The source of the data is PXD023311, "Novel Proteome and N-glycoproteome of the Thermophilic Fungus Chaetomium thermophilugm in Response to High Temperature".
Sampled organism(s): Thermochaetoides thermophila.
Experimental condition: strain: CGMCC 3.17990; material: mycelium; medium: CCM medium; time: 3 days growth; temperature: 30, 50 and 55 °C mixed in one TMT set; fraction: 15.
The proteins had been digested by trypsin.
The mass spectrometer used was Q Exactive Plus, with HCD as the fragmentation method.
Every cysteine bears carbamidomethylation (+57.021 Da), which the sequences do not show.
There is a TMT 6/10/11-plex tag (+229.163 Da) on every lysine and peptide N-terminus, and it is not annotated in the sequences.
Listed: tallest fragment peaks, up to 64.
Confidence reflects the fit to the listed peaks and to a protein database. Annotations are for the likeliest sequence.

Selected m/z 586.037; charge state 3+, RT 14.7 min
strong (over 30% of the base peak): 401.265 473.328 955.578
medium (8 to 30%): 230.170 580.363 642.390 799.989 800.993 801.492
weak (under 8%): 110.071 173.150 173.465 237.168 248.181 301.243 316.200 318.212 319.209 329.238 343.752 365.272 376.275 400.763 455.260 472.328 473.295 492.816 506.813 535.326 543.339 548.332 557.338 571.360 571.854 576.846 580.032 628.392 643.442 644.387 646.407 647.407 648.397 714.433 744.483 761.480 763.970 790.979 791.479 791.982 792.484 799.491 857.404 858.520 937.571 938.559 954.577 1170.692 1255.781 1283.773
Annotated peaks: y1 +K = 376.275 | y2 +P = 473.328 | y2++ = 237.168 | y5 +TGL = 744.483 | y6 +N = 858.520 | y7 +P = 955.578 | y9++ +KD = 714.433 | b1 +V = 329.238 | b2++ +K = 343.752 | b3++ +D = 401.265 | b5++ +PN = 506.813 | b6++ +T = 557.338 | b7 +G = 1170.692 | b8 +L = 1283.773 | b8++ = 642.390 | y7-H2O = 937.571 | y7-NH3 = 938.559 | b6-H2O++ = 548.332 | b7-H2O++ = 576.846 | a1 = 301.243 | a8 = 1255.781 | precursor-H2O+++ = 580.032 | precursor-NH3+++ = 580.363 | KD internal = 473.295 | cleaved tag = 230.170
Top hit: VKDPNTGLPK (very strong)
Chemical formula: C71[13C]12H141N16[15N]3O21
Theoretical neutral mass: 1755.0863 Da
Share of listed intensity explained: 63%
Bonds covered: 9 of 9
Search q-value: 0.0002
Source protein: Putative actin binding protein (CTHT_0059400, G0SER2)
Protein positions: 88-97
Organism: Chaetomium thermophilum
Precursor neutral mass: 1755.089 Da
Order taken from the database: none